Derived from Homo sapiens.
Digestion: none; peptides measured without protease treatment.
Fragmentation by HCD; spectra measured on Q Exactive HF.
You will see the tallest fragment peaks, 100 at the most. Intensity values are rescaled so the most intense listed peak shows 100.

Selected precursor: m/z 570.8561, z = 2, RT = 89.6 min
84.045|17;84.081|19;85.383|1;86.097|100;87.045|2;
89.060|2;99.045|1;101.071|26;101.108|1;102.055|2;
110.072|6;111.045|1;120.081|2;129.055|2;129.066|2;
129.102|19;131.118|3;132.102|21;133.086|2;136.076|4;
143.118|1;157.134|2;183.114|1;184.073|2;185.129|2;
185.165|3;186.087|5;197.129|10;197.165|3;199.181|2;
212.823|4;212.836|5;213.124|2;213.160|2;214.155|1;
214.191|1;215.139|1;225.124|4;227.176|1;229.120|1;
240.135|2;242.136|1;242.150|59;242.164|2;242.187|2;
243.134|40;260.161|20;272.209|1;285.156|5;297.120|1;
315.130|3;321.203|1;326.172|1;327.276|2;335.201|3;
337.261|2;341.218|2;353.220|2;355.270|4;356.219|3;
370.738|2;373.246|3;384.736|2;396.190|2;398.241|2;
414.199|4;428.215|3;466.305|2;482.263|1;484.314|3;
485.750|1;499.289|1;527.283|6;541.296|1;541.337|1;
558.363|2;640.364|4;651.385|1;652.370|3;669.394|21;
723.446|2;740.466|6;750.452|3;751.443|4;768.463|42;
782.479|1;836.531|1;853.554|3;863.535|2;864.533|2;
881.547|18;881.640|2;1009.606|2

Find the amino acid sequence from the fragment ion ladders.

In neutral form, the 2+ precursor at m/z 570.8561 has a mass of 1139.698 Da.

Reading from the C-terminal end, the y series starts at water plus a proton (19.018):
y1 132.102: +113.084 = L/I
y2 260.161: +128.059 = Q
y3 373.246: +113.085 = L/I
Last y -> MH+ (whole peptide): 767.46 = a gap that this step does not resolve

b ions in order from the N-terminus, measured from a proton (1.007):
b2 242.187: +241.180 = a gap (could be K + L/I, in either order)
b3 355.270: +113.083 = L/I
b4 484.314: +129.044 = E
b5 541.337: +57.023 = G
b6 669.394: +128.057 = Q
b7 768.463: +99.069 = V
b8 881.547: +113.084 = L/I
b9 1009.606: +128.059 = Q
Step from the final b ion to the whole peptide (MH+ - H2O): 113.09 = L/I

Together the steps give <gap 241.180>LEGQVLQL, with each open stretch written as its mass. I and L are not distinguished.

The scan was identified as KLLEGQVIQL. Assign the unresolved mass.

Gap 241.180 -> KL (241.179)
The peptide's calculated mass is 1139.691 Da.

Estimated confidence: 0.99
Marked peaks: 132.102 y1, 260.161 y2, 373.246 y3, 242.187 b2, 355.270 b3, 484.314 b4, 541.337 b5, 669.394 b6, 335.201 b6^2, 768.463 b7, 384.736 b7^2, 881.547 b8, 1009.606 b9, 242.150 y2-H2O, 243.134 y2-NH3, 356.219 y3-NH3, 640.364 y6-NH3, 337.261 b3-H2O, 466.305 b4-H2O, 651.385 b6-H2O, 652.370 b6-NH3, 750.452 b7-H2O, 751.443 b7-NH3, 863.535 b8-H2O, 101.108 a1, 214.191 a2, 327.276 a3, 740.466 a7, 853.554 a8, 185.165 internal-VI-CO, 186.087 internal-GQ, 199.181 internal-LL-CO, 213.160 internal-VI, 227.176 internal-LL, 285.156 internal-GQV, 297.120 internal-EGQ-H2O, 315.130 internal-EGQ, 341.218 internal-QVI, 398.241 internal-GQVI, 414.199 internal-EGQV, 428.215 internal-LEGQ, 84.045 imm(E-H2O), 84.081 imm(K-NH3), 86.097 imm(L/I), 101.071 imm(Q), 102.055 imm(E), 864.533 b8-H2O isotope